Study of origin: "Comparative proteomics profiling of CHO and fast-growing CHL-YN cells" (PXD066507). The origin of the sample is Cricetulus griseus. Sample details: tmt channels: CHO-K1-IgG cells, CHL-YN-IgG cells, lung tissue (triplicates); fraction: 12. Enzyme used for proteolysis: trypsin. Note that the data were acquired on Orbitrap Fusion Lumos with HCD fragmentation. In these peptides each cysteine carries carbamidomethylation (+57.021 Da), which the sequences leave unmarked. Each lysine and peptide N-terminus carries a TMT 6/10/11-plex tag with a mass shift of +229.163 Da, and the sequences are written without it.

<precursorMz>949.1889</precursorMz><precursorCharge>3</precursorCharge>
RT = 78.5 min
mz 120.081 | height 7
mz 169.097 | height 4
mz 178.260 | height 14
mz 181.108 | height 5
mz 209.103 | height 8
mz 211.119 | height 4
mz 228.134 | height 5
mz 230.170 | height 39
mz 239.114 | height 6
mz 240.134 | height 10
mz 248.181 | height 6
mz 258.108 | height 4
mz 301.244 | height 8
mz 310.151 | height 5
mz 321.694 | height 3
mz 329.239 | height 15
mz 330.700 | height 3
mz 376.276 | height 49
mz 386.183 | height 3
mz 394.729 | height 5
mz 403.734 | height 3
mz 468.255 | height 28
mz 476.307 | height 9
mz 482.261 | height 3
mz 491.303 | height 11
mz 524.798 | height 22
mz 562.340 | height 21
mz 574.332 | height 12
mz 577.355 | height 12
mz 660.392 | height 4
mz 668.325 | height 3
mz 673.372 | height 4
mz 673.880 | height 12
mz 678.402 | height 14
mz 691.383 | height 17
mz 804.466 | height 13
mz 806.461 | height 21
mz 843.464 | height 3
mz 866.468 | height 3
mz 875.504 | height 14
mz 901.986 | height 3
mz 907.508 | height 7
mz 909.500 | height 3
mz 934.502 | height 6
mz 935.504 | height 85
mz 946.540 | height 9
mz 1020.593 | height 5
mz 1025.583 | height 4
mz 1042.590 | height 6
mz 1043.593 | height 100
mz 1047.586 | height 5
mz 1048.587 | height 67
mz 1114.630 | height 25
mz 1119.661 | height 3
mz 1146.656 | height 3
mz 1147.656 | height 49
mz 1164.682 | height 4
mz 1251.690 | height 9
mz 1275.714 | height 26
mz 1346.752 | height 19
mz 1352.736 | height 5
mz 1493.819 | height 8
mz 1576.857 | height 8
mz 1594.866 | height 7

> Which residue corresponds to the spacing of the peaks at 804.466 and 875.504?
Gap 71.038: alanine (A), residue mass 71.037.

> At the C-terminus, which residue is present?
K, that is, lysine.

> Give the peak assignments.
{"120.08": "F immonium", "169.10": "internal AP", "181.11": "internal HA-28", "209.10": "internal HA", "211.12": "internal TH-28", "228.13": "internal VQ", "230.17": "tag ion", "239.11": "internal TH", "240.13": "internal APA", "258.11": "internal QE", "301.24": "a1", "310.15": "internal THA", "329.24": "b1", "376.28": "y1", "386.18": "internal FTH", "476.31": "b2", "482.26": "internal PAALE", "491.30": "y2", "562.34": "y3", "577.36": "b3", "660.39": "b4-18", "673.37": "y4-18", "678.40": "b4", "691.38": "y4", "804.47": "y5", "806.46": "b5", "866.47": "b13^2+", "875.50": "y6", "901.99": "b14^2+", "907.51": "a6", "935.50": "b6", "946.54": "y7", "1020.59": "a7", "1025.58": "y8-18", "1043.59": "y8", "1048.59": "b7", "1114.63": "y9", "1119.66": "a8", "1147.66": "b8", "1251.69": "y10", "1275.71": "b9", "1346.75": "b10", "1352.74": "y11", "1493.82": "b11", "1576.86": "b12-18", "1594.87": "b12"}

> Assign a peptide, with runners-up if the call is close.
VFTTQELVQAFTHAPAALEADK, 99%

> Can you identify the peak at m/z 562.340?
Ion: y3. m/z: 562.340. Corresponds to the last 3 residues (ADK), charge 1+.